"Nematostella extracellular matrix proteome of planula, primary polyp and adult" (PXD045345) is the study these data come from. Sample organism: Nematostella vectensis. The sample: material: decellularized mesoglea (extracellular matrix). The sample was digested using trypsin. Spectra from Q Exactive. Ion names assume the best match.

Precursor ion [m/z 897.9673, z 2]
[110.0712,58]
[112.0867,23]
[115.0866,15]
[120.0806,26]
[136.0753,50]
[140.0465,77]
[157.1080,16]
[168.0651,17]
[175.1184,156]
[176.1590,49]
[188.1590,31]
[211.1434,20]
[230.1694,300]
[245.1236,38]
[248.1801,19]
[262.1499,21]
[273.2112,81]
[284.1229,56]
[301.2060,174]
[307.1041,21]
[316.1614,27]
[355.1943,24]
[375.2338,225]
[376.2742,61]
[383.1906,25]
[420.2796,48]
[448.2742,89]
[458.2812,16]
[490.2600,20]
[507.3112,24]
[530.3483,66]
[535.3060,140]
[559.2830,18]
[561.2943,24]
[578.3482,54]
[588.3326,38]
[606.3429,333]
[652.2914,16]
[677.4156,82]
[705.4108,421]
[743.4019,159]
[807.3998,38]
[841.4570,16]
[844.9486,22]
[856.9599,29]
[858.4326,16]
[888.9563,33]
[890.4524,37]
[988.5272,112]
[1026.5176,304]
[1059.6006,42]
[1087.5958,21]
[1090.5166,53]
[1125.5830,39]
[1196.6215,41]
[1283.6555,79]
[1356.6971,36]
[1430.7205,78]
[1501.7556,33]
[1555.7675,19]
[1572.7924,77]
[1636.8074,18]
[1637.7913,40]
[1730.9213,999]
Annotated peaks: 175.1184 is y1, 262.1499 is y2, 375.2338 is y3, 490.2600 is y4, 561.2943 is y5, 807.3998 is y7, 1090.5166 is y10, 301.2060 is b1, 448.2742 is b2, 535.3060 is b3, 606.3429 is b4, 705.4108 is b5, 988.5272 is b8, 1087.5958 is b9, 157.1080 is y1-H2O, 245.1236 is y2-NH3, 743.4019 is y7-CH4SO, 858.4326 is y8-CH4SO, 1026.5176 is y10-CH4SO, 1125.5830 is y11-CH4SO, 1196.6215 is y12-CH4SO, 1283.6555 is y13-CH4SO, 1430.7205 is y14-CH4SO, 588.3326 is b4-H2O, 1356.6971 is b12-CH4SO, 273.2112 is a1, 420.2796 is a2, 507.3112 is a3, 578.3482 is a4, 677.4156 is a5, 1059.6006 is a9, 888.9563 is prec-H2O²⁺, 284.1229 is internal-PAD, 355.1943 is internal-SAVP, 383.1906 is internal-VPAD, 112.0867 is immonium R-NH3, 120.0806 is immonium F, 230.1694 is intact tag
Matches:
- [+229.1629]-AFSAVPADVM[+15.9949]ADLSR, probability 99%
Mass error: +0.9 ppm | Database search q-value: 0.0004 | Source protein: FAS1 domain-containing protein (NEMVEDRAFT_v1g238669, A7RJ38) | Taxon: Nematostella vectensis | Measured neutral mass: 1793.920 Da